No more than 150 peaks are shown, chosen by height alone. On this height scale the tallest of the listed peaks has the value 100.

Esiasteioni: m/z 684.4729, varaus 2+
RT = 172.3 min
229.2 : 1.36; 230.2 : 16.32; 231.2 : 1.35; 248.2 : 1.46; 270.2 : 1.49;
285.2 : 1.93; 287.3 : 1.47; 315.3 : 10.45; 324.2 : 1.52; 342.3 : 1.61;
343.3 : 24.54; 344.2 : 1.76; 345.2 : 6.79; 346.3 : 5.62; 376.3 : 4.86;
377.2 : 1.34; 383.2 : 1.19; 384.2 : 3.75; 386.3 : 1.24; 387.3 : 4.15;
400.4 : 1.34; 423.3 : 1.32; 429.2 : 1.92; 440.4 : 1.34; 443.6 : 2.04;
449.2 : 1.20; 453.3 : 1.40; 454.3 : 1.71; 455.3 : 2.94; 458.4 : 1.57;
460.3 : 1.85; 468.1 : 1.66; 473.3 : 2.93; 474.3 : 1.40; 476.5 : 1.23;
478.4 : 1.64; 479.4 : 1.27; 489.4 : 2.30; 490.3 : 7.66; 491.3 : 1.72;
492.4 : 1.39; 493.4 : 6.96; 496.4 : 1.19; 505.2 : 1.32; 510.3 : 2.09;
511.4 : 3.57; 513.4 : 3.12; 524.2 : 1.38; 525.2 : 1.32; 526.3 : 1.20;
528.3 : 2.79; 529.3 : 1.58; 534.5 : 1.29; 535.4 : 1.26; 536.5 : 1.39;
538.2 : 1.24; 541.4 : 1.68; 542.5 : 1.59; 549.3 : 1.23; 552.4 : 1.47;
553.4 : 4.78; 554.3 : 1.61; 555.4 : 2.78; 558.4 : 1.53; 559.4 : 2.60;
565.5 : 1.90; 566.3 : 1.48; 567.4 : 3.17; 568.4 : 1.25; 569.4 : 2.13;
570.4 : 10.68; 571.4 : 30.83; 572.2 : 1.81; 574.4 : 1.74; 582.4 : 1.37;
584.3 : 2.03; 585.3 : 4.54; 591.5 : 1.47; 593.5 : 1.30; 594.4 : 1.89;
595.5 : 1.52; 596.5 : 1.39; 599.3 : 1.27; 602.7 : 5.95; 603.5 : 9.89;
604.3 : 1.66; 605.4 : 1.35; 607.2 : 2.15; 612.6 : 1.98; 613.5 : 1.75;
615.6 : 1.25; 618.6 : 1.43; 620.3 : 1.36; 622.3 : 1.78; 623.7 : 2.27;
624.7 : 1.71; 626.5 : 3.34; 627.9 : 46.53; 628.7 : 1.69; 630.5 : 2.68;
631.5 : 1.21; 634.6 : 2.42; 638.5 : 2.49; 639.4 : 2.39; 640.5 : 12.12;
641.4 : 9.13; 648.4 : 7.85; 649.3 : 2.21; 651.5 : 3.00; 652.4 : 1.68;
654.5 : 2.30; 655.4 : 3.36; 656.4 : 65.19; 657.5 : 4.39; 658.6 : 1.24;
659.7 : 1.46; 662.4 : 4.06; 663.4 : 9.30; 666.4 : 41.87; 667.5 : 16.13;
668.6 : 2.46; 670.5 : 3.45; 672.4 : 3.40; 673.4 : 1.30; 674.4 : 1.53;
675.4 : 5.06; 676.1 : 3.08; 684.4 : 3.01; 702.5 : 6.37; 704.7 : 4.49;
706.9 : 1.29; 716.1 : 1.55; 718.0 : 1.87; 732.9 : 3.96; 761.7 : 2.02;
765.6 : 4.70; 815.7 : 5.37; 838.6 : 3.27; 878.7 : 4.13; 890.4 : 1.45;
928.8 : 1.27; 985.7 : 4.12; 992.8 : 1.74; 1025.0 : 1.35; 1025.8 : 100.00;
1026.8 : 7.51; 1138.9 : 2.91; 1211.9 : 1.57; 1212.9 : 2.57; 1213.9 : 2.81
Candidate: [TMT6plex]-IPILVINK[TMT6plex] - almost certain, 99%
Formula: C60[13C]8H120N12[15N]2O14
Theoretical neutral mass: 1366.9318 Da
Explained intensity: 36%
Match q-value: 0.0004
Protein match: STEAP1 protein (Steap1, Q9CWR7)
Residues: 109-116
Fragment ions:
376.3,y1
490.3,y2
603.5,y3
702.5,y4
815.7,y5
1025.8,y7
513.4,y7^2
343.3,b1
553.4,b3
666.4,b4
765.6,b5
878.7,b6
473.3,y2-17
315.3,a1
638.5,a4
377.2,y1 isotope
491.3,y2 isotope
554.3,b3 isotope
604.3,y3 isotope
667.5,b4 isotope
1026.8,y7 isotope

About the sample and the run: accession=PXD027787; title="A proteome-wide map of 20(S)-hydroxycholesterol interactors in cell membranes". Origin (species): Mus musculus. Sample details: strain: NIH3T3; material: cell lysate; extract: biotinylated 20(S)-hydroxycholesterol probe pulldown; method: TMT10plex labelling, real-time search. Protein cleavage by trypsin. The fragmentation method was CID. Fragments were measured at unit resolution, so match them within 0.5 m/z.